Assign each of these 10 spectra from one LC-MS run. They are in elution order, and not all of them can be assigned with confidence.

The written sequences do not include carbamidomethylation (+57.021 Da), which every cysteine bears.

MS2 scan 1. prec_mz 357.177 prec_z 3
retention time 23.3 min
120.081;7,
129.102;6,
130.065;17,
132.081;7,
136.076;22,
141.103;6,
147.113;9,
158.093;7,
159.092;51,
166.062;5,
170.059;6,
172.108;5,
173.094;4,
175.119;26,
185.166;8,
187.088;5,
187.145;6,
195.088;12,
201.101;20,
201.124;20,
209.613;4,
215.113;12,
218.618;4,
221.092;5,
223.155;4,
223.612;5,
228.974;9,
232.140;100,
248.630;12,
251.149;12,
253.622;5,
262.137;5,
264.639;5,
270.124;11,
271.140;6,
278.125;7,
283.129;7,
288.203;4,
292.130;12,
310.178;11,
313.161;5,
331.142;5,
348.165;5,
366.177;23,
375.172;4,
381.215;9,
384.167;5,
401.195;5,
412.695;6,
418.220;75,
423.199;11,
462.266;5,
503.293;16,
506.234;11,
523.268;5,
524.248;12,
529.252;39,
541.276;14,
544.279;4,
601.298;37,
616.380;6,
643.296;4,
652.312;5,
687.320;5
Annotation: y1-NH3 158.093, imm. W 159.092, y1 175.119, int HG 195.088, y3-NH3 2+ 201.101, a2 201.124, y3 2+ 209.613, y2-NH3 215.113, int LH-CO 223.155, y2 232.140, int LH 251.149, b5-H2O 2+ 253.622, b3-H2O 348.165, b3 366.177, y3-NH3 401.195, y7-NH3 2+ 412.695, y3 418.220, b4 423.199, b5-H2O 506.234, b5 524.248, y4-NH3 529.252, y6-NH3 687.320
First choice: DLHGTQWGR (0.99)
Mods: none
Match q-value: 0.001
Order not shown by the fragments: D1-H3

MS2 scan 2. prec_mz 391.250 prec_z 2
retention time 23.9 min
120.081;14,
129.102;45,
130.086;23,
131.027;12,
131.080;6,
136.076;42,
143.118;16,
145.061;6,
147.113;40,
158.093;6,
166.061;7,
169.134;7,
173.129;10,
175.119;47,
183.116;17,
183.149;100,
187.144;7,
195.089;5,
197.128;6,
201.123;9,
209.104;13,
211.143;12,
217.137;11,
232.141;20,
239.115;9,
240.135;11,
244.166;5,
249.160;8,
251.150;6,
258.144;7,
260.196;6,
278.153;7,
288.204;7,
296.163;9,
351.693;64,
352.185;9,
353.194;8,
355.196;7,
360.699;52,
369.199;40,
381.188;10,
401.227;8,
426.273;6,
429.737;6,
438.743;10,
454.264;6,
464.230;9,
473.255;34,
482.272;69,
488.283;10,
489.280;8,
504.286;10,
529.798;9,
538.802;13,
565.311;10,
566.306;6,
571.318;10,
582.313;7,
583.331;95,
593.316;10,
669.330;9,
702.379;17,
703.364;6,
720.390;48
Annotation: y1-H2O 129.102, y1-NH3 130.086, y1 147.113, b2 209.104, y2 260.196, b5-H2O 504.286
First choice: AHISLIK (0.70); else something else (0.30)

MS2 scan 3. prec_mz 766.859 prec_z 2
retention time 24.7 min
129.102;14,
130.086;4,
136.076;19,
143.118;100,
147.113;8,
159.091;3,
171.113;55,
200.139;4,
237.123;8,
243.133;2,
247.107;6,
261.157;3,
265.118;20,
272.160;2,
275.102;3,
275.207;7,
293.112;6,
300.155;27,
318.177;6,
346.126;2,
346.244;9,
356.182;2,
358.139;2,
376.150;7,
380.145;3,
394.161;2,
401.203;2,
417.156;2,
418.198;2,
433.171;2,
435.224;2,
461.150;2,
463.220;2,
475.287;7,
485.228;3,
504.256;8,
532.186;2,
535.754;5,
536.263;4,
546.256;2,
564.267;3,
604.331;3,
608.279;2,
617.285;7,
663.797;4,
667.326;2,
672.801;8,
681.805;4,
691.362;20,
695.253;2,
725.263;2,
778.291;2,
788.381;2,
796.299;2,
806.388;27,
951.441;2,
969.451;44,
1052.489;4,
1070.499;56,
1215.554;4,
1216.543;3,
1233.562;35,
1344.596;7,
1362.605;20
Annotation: y1-H2O 129.102, y1-NH3 130.086, imm. Y 136.076, a2 143.118, y1 147.113, b2 171.113, int AK 200.139, int YT-CO 237.123, int IE 243.133, int YT-H2O 247.107, int YT 265.118, a3 272.160, int EY-H2O 275.102, y2 275.207, int EY 293.112, b3 300.155, int SEE 346.126, y3 346.244, int EYT-H2O 376.150, int TYD 380.145, int EYT 394.161, a4 435.224, int DSEE 461.150, b4 463.220, y4 475.287, y8 2+ 485.228, y9 2+ 535.754, b5-H2O 546.256, b5 564.267, y5 604.331, y10-H2O 2+ 608.279, y10 2+ 617.285, y11-H2O 2+ 672.801, y11 2+ 681.805, y6 691.362, y7-H2O 788.381, y7 806.388, y8-H2O 951.441, y8 969.451, y9-H2O 1052.489, y9 1070.499, y10-H2O 1215.554, y10-NH3 1216.543, y10 1233.562, y11-H2O 1344.596, y11 1362.605
First choice: GIEYTYDSEEAKK (0.99)
Mods: none
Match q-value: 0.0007
Order not shown by the fragments: G1-I2

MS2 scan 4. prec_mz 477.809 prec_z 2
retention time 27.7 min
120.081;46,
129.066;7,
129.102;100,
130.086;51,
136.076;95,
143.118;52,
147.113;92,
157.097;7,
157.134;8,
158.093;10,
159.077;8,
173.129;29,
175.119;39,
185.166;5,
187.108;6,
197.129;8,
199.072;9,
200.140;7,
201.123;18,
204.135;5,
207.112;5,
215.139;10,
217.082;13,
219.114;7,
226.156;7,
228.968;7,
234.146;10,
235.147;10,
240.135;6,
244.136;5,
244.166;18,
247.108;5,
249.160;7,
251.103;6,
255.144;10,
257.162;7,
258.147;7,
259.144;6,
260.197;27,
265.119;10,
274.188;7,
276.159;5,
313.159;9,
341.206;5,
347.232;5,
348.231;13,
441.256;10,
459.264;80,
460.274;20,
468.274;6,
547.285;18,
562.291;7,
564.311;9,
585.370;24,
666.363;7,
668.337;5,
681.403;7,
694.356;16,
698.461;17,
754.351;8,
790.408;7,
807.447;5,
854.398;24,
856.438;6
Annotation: no ion series assigned
First choice: none found

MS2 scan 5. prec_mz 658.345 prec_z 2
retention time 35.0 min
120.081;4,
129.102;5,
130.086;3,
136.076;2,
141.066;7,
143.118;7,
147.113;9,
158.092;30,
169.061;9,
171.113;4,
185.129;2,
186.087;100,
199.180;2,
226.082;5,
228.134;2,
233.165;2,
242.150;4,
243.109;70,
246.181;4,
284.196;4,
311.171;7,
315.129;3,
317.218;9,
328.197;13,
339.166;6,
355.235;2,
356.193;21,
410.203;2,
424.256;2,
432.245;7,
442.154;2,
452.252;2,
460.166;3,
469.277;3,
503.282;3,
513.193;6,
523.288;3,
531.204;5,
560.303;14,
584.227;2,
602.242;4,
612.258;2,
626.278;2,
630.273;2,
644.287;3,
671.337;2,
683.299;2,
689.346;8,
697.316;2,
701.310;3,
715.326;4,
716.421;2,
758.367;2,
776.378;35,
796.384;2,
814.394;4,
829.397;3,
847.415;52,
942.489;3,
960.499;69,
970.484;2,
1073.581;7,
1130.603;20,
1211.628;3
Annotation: y1-H2O 129.102, y1-NH3 130.086, int GI-CO 143.118, y1 147.113, a2 158.092, b2-NH3 169.061, int GI 171.113, int LA 185.129, b2 186.087, b3-NH3 226.082, int AGI 242.150, b3 243.109, y2 246.181, int GIL 284.196, int GADA 315.129, y3 317.218, a4 328.197, b4-NH3 339.166, int AGIL 355.235, b4 356.193, y4 432.245, b5-NH3 452.252, b5 469.277, y5 503.282, b6-NH3 523.288, y6 560.303, y7-H2O 671.337, y7 689.346, y8-H2O 758.367, y8 776.378, b9-NH3 796.384, y9-H2O 829.397, y9 847.415, y10-H2O 942.489, y10 960.499, y11 1073.581, y12 1130.603
First choice: NAGILASEGADAVK (0.99)
Mods: none
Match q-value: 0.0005
Order not shown by the fragments: N1-A2

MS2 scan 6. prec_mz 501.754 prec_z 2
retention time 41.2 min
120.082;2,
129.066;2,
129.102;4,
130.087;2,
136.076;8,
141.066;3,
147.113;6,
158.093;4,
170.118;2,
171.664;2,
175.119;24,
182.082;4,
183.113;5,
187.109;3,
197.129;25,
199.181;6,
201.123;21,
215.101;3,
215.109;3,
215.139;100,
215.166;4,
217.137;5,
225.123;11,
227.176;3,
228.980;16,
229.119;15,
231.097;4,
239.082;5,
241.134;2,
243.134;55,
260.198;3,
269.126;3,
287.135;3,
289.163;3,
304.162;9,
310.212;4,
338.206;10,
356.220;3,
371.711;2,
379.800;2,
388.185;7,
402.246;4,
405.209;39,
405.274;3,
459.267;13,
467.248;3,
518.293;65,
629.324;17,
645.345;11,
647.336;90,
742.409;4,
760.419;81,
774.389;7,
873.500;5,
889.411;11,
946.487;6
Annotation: y1-NH3 158.093, y1 175.119, a2 201.123, b2 229.119, y3 289.163, y4 402.246, y5 459.267, y6 645.345, y7 774.389, y8 889.411
First choice: IDEWGLGGR (0.90)
Mods: none
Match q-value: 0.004
Order not shown by the fragments: none

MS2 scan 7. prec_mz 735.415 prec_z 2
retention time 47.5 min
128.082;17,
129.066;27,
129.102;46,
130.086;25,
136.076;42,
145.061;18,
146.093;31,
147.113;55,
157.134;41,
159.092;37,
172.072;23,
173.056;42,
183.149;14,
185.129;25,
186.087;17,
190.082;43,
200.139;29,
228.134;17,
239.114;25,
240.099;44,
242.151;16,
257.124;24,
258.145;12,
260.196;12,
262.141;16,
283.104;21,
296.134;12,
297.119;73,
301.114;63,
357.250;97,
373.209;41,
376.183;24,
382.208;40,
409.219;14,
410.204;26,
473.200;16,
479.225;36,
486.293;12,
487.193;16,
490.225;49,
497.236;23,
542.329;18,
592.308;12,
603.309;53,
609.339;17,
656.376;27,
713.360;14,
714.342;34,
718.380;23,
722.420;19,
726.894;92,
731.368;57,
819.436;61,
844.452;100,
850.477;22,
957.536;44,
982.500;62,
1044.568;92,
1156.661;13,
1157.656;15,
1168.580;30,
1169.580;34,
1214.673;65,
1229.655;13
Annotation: y1-H2O 129.102, y1-NH3 130.086, y1 147.113, a2 157.134, b2 185.129, y2-H2O 258.145, y3 373.209, y4 486.293, y11 1156.661, y11 isotope 1157.656
First choice: ALESGSQVVLLPEK (0.90)
Mods: none
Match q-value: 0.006
Order not shown by the fragments: A1-L2, S4-L10, P12-E13

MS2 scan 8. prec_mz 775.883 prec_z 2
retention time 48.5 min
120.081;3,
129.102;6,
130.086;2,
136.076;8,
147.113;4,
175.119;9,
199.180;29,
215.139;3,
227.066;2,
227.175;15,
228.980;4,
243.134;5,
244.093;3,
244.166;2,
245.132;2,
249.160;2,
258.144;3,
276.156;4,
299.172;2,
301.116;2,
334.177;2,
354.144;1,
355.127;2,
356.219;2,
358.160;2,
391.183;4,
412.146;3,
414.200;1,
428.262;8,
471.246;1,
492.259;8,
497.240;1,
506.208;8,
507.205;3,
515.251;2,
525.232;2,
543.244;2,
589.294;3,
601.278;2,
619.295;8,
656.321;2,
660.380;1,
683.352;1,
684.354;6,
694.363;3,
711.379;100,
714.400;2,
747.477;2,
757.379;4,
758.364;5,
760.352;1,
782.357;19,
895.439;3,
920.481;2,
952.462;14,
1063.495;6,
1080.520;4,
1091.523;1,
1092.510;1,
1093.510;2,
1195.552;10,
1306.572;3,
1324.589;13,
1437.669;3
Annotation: y1-H2O 129.102, y1-NH3 130.086, imm. Y 136.076, y1 147.113, a2 199.180, int LE-CO 215.139, b2 227.175, int LE 243.134, int DQ 244.093, y2-H2O 258.144, y2 276.156, int QGI 299.172, int DQG 301.116, int GIY 334.177, b3 356.219, int LED 358.160, y3 391.183, int DQGI 414.200, b4 471.246, y4 506.208, int YLDD 507.205, y5-H2O 601.278, y5 619.295, b6 656.321, y6 782.357, y7 895.439, y8 952.462, y9-NH3 1063.495, y9 1080.520, y10 1195.552, y11-H2O 1306.572, y11 1324.589, y12 1437.669
First choice: ILEDQGIYLDDEK (0.99)
Mods: none
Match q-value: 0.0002
Order not shown by the fragments: none

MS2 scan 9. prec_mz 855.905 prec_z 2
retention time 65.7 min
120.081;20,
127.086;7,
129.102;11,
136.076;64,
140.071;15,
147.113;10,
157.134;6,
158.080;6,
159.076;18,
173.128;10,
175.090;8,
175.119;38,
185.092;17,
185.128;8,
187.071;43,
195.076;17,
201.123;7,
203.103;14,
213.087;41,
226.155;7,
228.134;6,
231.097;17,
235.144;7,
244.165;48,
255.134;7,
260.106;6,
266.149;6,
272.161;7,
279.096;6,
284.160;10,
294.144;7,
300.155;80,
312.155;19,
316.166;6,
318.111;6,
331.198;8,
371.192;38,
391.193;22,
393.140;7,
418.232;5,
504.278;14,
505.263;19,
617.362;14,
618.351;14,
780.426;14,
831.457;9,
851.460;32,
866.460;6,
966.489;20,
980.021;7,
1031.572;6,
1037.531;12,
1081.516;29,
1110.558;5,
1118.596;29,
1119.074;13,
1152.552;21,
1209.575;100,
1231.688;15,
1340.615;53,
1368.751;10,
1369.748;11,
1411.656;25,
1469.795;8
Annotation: imm. Y 136.076, int AL-CO 157.134, a2 159.076, y1 175.119, int AL 185.128, b2 187.071, int AMG 260.106, a3 272.161, b3 300.155, b4 371.192, y3 391.193, y4 504.278, y5 617.362, y6 780.426, y7 851.460, y8 966.489, y9 1081.516, y10 1152.552, y11 1209.575, y12 1340.615, y13 1411.656
First choice: DALAMGADDAYLITDR (0.99)
Mods: none
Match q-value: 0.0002
Order not shown by the fragments: D1-A2, T14-D15

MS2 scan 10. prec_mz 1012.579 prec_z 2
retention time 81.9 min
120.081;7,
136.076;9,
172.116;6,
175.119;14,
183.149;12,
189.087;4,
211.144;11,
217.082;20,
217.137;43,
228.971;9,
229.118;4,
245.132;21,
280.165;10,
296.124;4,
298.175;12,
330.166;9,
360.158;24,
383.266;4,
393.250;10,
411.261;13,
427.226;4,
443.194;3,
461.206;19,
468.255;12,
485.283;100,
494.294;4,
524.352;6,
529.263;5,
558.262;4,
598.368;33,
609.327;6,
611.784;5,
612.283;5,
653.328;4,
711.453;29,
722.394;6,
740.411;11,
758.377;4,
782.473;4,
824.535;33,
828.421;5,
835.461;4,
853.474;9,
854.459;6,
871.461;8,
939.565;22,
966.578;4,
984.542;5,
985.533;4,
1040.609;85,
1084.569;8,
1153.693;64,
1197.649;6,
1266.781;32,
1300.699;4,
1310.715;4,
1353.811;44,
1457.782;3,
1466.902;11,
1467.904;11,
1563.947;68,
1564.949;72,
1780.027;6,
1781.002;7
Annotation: y1 175.119, int PL-CO 183.149, int DT-CO 189.087, int PL 211.144, int DT 217.082, a2 217.137, int LD 229.118, b2 245.132, int PLS-H2O 280.165, int PLS 298.175, int LDT 330.166, b3 360.158, int PLSL 411.261, b4-H2O 443.194, b4 461.206, y4-NH3 468.255, y4 485.283, b5 558.262, y5 598.368, b6-H2O 653.328, y6 711.453, b7 758.377, y14 2+ 782.473, y7 824.535, b8 871.461, y8 939.565, b9 984.542, y9 1040.609, y10 1153.693, y11 1266.781, y12 1353.811, y13 1466.902, y13 isotope 1467.904, y14 1563.947, y14 isotope 1564.949, y16 1780.027
First choice: MLDTPLSLITDILLPNVR (0.99)
Mods: none
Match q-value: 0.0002
Order not shown by the fragments: M1-L2, P15-V17

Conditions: Recorded for this sample: organism: Metallosphaera javensis and Candidatus Micrarchaeota ARM-1; material: whole cells; treatment: co-culture with symbiont ARM-1. Proteolysis: trypsin. Fragmentation by HCD; spectra measured on Orbitrap Exploris 480.